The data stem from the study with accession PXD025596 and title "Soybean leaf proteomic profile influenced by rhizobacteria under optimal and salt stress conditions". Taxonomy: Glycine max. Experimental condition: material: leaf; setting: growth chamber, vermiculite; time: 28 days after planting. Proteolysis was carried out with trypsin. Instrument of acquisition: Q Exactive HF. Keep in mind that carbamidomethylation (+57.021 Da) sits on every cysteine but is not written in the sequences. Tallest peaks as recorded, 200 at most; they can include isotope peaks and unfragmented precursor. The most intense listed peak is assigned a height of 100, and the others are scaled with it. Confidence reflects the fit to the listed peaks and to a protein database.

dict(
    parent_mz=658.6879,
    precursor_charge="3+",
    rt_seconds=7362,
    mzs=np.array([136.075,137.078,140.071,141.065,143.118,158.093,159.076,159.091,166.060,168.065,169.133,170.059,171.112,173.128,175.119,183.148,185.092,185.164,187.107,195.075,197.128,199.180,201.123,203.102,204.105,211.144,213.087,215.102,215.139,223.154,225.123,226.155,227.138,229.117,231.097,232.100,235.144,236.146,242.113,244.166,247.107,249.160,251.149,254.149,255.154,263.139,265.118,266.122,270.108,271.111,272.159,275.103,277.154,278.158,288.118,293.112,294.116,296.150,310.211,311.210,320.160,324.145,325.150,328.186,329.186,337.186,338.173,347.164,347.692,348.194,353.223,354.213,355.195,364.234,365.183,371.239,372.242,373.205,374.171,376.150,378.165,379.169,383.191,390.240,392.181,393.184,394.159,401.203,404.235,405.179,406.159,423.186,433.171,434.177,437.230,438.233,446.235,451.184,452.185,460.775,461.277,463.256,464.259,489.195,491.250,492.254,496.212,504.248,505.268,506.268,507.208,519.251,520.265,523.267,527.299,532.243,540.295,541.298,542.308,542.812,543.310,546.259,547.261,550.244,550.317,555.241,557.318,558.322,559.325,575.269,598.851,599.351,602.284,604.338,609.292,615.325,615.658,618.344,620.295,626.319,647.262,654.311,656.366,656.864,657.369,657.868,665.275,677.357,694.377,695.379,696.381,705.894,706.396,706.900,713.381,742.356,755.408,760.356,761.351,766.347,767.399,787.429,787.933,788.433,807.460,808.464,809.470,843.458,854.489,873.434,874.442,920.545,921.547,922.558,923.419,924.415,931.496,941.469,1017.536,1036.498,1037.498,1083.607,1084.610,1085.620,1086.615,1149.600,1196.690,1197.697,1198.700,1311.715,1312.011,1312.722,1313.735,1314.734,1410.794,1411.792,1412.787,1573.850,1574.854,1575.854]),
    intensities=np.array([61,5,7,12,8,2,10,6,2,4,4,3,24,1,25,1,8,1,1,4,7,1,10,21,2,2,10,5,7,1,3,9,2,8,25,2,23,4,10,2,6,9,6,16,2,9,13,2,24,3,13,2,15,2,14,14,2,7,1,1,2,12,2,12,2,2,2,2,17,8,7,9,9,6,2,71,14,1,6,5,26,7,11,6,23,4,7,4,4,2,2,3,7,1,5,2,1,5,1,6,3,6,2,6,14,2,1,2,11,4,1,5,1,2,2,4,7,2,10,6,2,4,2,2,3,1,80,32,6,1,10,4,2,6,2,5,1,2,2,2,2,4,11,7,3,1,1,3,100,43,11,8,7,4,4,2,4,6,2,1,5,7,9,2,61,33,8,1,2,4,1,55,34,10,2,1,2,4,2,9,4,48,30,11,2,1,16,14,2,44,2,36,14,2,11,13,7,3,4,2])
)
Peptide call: LGTEYVDLYLIHWPVR
Match confidence: 99%
Mods: none; Chemical formula: C95H140N22O24; Calculated monoisotopic mass: 1973.0411 Da; Precursor mass error: +0.4 ppm; Explained intensity: 88%; Source protein: NADP-dependent oxidoreductase domain-containing protein (CHR2, I1MQN7); Location: 108-123; Organism: Glycine max; Observed mass: 1973.042 Da
Assignments:
y1	175.119
y3	371.239
y4	557.318
y5	694.377
y5²⁺	347.692
y6	807.460
y6²⁺	404.235
y7	920.545
y7²⁺	460.775
y8	1083.607
y8²⁺	542.308
y9	1196.690
y9²⁺	598.851
y10	1311.715
y10²⁺	656.366
y11	1410.794
y11²⁺	705.894
y12	1573.850
y12²⁺	787.429
b2	171.112
b3	272.159
b4	401.203
y1-NH3	158.093
y3-NH3	354.213
y4-NH3	540.295
y5-NH3	677.357
b3-H2O	254.149
b4-H2O	383.191
b5-H2O	546.259
b7-H2O	760.356
b8-H2O	873.434
b9-H2O	1036.498
a2	143.118
a3	244.166
a4	373.205
int. GT-H2O	141.065
int. GT	159.076
int. PV-CO	169.133
int. VD-CO	187.107
int. PV	197.128
int. DL-CO	201.123
int. TE-CO	203.102
int. TE-H2O	213.087
int. VD	215.102
int. IH-CO	223.154
int. DL	229.117
int. TE	231.097
int. YV-CO	235.144
int. LY-CO	249.160
int. IH	251.149
int. YV	263.139
int. EY-CO	265.118
int. GTE-H2O	270.108
int. EY-H2O	275.103
int. LY	277.154
int. GTE	288.118
int. EY	293.112
int. HW-CO	296.150
int. HW	324.145
int. VDL	328.186
int. LIH	364.234
int. EYV-H2O	374.171
int. TEY-H2O	376.150
int. YVD	378.165
int. LYL	390.240
int. EYV	392.181
int. TEY	394.159
int. IHW	437.230
int. GTEY	451.184
int. YVDL	491.250
int. DLYL	505.268
int. EYVD	507.208
int. HWPV	520.265
int. YLIH	527.299
int. LIHW	550.317
imm(Y)	136.075
imm(W)	159.091
imm(Y) iso1	137.078
int. TE-CO iso1	204.105
int. TE iso1	232.100
int. YV-CO iso1	236.146
b3-H2O iso1	255.154
int. EY-CO iso1	266.122
int. GTE-H2O iso1	271.111
int. LY iso1	278.158
int. EY iso1	294.116
int. HW iso1	325.150
int. VDL iso1	329.186
y5²⁺ iso1	348.194
y3 iso1	372.242
int. YVD iso1	379.169
int. EYV iso1	393.184
int. IHW iso1	438.233
int. GTEY iso1	452.185
y7²⁺ iso1	461.277
int. YVDL iso1	492.254
int. DLYL iso1	506.268
y4-NH3 iso1	541.298
y8²⁺ iso1	542.812
y8²⁺ iso2	543.310
b5-H2O iso1	547.261
y4 iso1	558.322
y4 iso2	559.325
y9²⁺ iso1	599.351
y10²⁺ iso1	656.864
y10²⁺ iso2	657.369
y10²⁺ iso3	657.868
y5 iso1	695.379
y5 iso2	696.381
y11²⁺ iso1	706.396
y11²⁺ iso2	706.900
y12²⁺ iso1	787.933
y12²⁺ iso2	788.433
y6 iso1	808.464
y6 iso2	809.470
b8-H2O iso1	874.442
y7 iso1	921.547
y7 iso2	922.558
b9-H2O iso1	1037.498
y8 iso1	1084.610
y8 iso2	1085.620
y8 iso3	1086.615
y9 iso1	1197.697
y9 iso2	1198.700
y10 iso1	1312.722
y10 iso2	1313.735
y10 iso3	1314.734
y11 iso1	1411.792
y11 iso2	1412.787
y12 iso1	1574.854
y12 iso2	1575.854